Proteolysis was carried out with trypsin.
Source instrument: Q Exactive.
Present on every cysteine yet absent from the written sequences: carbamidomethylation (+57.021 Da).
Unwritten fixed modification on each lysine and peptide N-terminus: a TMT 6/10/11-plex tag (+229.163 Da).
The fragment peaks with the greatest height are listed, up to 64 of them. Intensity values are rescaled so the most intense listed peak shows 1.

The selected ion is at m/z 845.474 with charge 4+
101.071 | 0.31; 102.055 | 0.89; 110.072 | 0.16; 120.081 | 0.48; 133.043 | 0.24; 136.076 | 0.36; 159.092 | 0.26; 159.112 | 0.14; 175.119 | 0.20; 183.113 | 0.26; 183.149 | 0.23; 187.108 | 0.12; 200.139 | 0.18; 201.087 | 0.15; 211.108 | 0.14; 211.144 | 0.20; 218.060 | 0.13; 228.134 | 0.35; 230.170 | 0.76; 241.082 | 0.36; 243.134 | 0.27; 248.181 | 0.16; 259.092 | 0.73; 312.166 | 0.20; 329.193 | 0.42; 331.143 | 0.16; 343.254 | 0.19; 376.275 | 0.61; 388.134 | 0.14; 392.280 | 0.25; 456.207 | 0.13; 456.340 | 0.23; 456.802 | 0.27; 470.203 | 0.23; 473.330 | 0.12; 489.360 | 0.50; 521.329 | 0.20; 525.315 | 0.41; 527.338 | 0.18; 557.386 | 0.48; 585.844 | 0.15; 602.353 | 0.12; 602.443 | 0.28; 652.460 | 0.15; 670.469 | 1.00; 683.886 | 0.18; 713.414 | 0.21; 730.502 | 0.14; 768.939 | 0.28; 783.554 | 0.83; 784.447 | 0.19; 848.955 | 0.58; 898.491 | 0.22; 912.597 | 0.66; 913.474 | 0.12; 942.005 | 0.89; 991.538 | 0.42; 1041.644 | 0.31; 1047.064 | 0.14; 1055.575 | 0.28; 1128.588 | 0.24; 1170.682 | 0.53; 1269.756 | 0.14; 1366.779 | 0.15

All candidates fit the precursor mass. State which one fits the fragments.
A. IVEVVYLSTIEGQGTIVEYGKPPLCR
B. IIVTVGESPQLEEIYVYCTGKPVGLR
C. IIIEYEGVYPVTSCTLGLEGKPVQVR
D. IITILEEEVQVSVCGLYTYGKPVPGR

The answer is D, IITILEEEVQVSVCGLYTYGKPVPGR.

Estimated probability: 0.99
Annotation:
ion	m/z
immonium Q	101.071
immonium E	102.055
immonium C(cam)	133.043
immonium Y	136.076
internal VS-CO	159.112
y1	175.119
internal VS	187.108
internal VQ-CO	200.139
internal CG	218.060
internal VQ	228.134
tag ion	230.170
internal EE-H2O	241.082
internal LE	243.134
internal EE	259.092
y3-NH3	312.166
y3	329.193
internal CGL	331.143
b1	343.254
internal EEE	388.134
b2	456.340
y5	525.315
b3	557.386
y9^2	602.353
b4-H2O	652.460
b4	670.469
y10^2	683.886
y12^2	768.939
b5	783.554
y13^2	848.955
y14^2	898.491
b6	912.597
y15^2	942.005
y16^2	991.538
b7	1041.644
y17-NH3^2	1047.064
y17^2	1055.575
b8	1170.682
b9	1269.756
y10	1366.779